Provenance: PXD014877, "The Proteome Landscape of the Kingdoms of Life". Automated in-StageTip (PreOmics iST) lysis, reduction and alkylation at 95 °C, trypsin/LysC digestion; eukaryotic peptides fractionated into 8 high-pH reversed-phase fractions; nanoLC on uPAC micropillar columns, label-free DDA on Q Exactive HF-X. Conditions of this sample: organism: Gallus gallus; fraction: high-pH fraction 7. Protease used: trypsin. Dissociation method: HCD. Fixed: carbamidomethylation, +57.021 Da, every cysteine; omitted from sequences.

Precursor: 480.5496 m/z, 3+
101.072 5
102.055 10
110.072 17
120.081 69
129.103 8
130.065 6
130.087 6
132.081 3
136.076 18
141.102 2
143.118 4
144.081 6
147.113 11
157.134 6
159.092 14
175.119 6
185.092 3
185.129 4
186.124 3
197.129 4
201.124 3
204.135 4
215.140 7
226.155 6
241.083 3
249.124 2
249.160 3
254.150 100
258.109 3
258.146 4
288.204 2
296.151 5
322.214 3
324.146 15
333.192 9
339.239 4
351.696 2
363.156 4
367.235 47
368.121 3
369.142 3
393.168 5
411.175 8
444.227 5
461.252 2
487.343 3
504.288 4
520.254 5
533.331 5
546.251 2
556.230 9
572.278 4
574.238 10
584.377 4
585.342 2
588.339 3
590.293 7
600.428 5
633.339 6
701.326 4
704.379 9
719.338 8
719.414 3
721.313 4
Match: HWSYFEEQWK
Estimated probability: 0.99
Modified residues: none; Chemical formula: C70H86N16O18; Calculated monoisotopic mass: 1438.6306 Da; Precursor error: -2.5 ppm; Bonds covered: 8 of 9; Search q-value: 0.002; Protein: ADP-ribosylhydrolase ARH1 (ADPRH, A0A8V0XTA2); Location: 254-263; Taxon: Gallus gallus; Order not fixed by the main ion series: H1-W2
Ions assigned: 120.081 [F immonium], 136.076 [Y immonium], 110.072 [H immonium], 324.146 [b2], 159.092 [W immonium], 147.113 [y1], 574.238 [b4], 102.055 [E immonium], 333.192 [y2], 556.230 [b4-H2O], 719.338 [y5], 129.103 [y1-H2O], 411.175 [b3], 590.293 [y4], 130.087 [y1-NH3], 296.151 [a2], 444.227 [y3-NH3], 393.168 [b3-H2O], 101.072 [Q immonium], 572.278 [y4-H2O], 701.326 [y5-H2O], 721.313 [b5], 258.109 [int(EQ)], 546.251 [a4], 461.252 [y3]